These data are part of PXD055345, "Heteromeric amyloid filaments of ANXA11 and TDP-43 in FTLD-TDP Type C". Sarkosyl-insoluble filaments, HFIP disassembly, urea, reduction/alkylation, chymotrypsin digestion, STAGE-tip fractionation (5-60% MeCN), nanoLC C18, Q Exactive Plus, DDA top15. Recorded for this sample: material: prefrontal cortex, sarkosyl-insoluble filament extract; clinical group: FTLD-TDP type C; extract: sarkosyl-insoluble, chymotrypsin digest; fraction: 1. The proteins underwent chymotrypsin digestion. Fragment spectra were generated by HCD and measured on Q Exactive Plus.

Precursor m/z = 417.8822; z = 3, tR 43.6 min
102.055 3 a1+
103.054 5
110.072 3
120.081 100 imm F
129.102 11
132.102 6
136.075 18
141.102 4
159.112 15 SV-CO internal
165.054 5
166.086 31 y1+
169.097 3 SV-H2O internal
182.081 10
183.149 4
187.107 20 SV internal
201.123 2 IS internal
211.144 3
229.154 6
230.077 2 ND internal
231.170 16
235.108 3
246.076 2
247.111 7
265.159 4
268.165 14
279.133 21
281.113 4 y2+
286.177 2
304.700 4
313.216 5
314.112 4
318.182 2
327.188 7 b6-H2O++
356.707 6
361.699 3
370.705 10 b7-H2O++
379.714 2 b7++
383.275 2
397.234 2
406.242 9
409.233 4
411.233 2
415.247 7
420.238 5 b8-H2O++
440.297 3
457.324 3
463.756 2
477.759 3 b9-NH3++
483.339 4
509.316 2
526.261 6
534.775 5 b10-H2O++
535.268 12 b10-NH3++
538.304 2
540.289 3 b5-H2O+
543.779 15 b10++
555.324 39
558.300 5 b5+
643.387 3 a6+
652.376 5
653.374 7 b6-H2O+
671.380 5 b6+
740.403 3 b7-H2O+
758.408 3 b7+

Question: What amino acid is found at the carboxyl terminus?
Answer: Phenylalanine, F.

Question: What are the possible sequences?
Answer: {"EGRSKISVNDF": "99%"}